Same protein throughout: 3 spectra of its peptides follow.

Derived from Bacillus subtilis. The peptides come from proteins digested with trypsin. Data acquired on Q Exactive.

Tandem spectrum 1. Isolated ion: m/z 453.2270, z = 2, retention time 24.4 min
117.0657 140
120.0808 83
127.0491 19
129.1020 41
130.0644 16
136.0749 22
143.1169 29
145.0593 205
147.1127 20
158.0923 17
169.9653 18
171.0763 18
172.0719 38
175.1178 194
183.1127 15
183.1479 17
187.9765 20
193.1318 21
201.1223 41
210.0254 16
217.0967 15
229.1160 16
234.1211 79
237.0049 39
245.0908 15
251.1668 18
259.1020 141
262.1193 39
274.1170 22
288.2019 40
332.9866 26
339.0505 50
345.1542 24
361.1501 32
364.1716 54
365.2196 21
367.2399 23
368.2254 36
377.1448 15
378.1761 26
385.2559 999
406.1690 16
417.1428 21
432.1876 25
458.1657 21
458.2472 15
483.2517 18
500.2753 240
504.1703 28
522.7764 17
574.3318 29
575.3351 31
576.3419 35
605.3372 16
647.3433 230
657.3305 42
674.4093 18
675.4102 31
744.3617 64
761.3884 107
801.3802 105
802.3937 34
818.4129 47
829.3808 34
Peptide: SGNFDPLR
Estimated confidence: confident
Alternative assignments: none found
Matched peaks:
a2	117.0657
immonium F	120.0808
b2-18	127.0491
b2	145.0593
y1-17	158.0923
internal GN	172.0719
y1	175.1178
internal NF-28	234.1211
b3	259.1020
internal NF	262.1193
y2	288.2019
y3-18	367.2399
y3-17	368.2254
internal NFD	377.1448
a4	378.1761
y3	385.2559
b4	406.1690
y4-17	483.2517
y4	500.2753
b5-17	504.1703
y5	647.3433
y6-17	744.3617
y6	761.3884
y7-17	801.3802
y7	818.4129

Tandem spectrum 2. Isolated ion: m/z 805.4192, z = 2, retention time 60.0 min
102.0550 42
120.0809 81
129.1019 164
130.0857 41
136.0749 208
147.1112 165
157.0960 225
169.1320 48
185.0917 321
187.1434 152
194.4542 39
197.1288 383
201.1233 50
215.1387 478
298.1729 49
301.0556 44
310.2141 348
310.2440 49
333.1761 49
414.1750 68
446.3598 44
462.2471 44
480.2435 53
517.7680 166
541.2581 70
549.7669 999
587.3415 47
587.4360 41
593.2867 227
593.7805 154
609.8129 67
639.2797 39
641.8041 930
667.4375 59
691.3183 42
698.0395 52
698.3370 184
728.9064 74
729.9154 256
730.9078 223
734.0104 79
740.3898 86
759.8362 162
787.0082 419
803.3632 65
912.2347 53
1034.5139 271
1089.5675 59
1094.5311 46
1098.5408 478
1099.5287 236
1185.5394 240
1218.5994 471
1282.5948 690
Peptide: LTIPSPNM[Oxidation]LFFGEK
Estimated confidence: confident
Alternative assignments: none found
Matched peaks:
immonium E	102.0550
immonium F	120.0809
y1-18	129.1019
y1-17	130.0857
y1	147.1112
internal PS-28	157.0960
internal PS	185.0917
a2	187.1434
b2-18	197.1288
b2	215.1387
internal IPS	298.1729
b3-18	310.2141
y3	333.1761
y4	480.2435
y9-64^2	517.7680
y9-17^2	541.2581
y9^2	549.7669
y10^2	593.2867
y11-64^2	609.8129
y11^2	641.8041
y6	740.3898
y9	1098.5408
y10	1185.5394
y11	1282.5948

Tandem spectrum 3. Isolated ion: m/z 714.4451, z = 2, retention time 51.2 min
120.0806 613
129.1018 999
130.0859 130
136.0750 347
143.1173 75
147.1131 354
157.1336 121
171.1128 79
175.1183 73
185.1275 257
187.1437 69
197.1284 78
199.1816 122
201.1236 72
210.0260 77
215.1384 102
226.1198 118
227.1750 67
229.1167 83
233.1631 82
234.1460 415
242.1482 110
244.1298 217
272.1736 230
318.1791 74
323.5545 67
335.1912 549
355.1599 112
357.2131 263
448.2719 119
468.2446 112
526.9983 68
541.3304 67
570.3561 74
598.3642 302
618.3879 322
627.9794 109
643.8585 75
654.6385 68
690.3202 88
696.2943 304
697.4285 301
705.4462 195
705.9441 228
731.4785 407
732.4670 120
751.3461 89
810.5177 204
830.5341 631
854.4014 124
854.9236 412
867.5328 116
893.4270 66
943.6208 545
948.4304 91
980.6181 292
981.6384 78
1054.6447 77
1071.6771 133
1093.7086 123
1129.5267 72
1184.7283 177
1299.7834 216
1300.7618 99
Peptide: KDLQIVLGLITSK
Estimated confidence: confident
Alternative assignments: none found
Matched peaks:
y1-18	129.1018
y1-17	130.0859
internal LG-28	143.1173
y1	147.1131
internal LG	171.1128
internal IT-28	187.1437
internal IT-18	197.1284
internal LI-28	199.1816
internal DL-28	201.1236
internal IT	215.1384
b2-18	226.1198
internal LI	227.1750
internal DL	229.1167
y2	234.1460
internal LQ	242.1482
b2	244.1298
y3	335.1912
b3	357.2131
y4	448.2719
b4-17	468.2446
b5	598.3642
y6	618.3879
b6	697.4285
parent-18^2	705.4462
parent-17^2	705.9441
y7	731.4785
b7	810.5177
y8	830.5341
b8	867.5328
y9	943.6208
b9	980.6181
y10-17	1054.6447
y10	1071.6771
b10	1093.7086
y12	1299.7834

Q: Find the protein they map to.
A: Uncharacterized protein YxjH (yxjH, P42319).

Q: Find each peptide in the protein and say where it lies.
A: LTIPSPNMLFFGEK (147-160), SGNFDPLR (289-296), KDLQIVLGLITSK (301-313).

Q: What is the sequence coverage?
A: 9% coverage, from 35 of 377 residues.